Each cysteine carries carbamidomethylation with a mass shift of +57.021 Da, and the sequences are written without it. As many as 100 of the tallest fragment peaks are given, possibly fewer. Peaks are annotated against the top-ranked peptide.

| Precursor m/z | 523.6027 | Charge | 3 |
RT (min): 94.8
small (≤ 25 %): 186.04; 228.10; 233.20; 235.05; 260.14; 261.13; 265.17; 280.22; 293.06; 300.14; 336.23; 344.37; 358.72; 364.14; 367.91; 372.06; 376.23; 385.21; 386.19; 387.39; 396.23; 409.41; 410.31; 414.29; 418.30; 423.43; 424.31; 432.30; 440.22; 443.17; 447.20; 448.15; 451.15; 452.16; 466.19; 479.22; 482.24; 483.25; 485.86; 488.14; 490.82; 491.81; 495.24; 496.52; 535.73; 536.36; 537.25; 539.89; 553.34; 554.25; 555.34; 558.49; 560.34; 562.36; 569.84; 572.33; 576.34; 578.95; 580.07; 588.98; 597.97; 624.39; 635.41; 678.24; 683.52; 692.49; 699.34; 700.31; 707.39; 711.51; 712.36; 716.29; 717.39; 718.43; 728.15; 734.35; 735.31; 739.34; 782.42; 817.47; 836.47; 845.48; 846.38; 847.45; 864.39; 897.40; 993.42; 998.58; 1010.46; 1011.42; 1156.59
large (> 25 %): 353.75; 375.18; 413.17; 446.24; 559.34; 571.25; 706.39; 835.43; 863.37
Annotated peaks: [(260.14, "y2"), (375.18, "y3"), (446.24, "y4"), (559.34, "y5"), (706.39, "y6"), (353.75, "y6^2"), (835.43, "y7"), (418.30, "y7^2"), (998.58, "y8"), (1156.59, "y10"), (578.95, "y10^2"), (635.41, "y11^2"), (692.49, "y12^2"), (186.04, "b2"), (300.14, "b3"), (413.17, "b4"), (571.25, "b6"), (734.35, "b7"), (863.37, "b8"), (432.30, "b8^2"), (1010.46, "b9"), (562.36, "b10^2"), (597.97, "b11^2"), (482.24, "b5-H2O"), (483.25, "b5-NH3"), (716.29, "b7-H2O"), (846.38, "b8-NH3"), (423.43, "b8-H2O^2"), (385.21, "a4"), (553.34, "b10-H2O^2 or b6-H2O"), (376.23, "y3 isotope"), (414.29, "b4 isotope"), (447.20, "y4 isotope"), (560.34, "y5 isotope"), (572.33, "b6 isotope"), (707.39, "y6 isotope"), (735.31, "b7 isotope"), (836.47, "y7 isotope"), (847.45, "b8-NH3 isotope"), (864.39, "b8 isotope"), (1011.42, "b9 isotope")]
Putative peptide: GQNLSAYEFLADIK (99%)
PTMs: none
Mass error: -1.2 ppm
Share of listed intensity explained: 76%
Cleavages seen: 10 of 13
Protein: Protein p97 cilium adhesin (P97, Q601L9)
Neutral mass: 1567.786 Da
Order not shown by the fragments: G1-Q2, S5-A6, I13-K14

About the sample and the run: The study covers Mesomycoplasma hyopneumoniae 232 and Mycoplasma feriruminatoris. Sample details: strain: 232; material: cells; medium: Hayflick medium without glucose with 0.5% sodium pyruvate; time: 48 h growth. Digestion of the proteins employed trypsin. The spectra come from LTQ Orbitrap Velos, and fragmentation was by CID. MS2 resolution: low (0.5 m/z tolerance).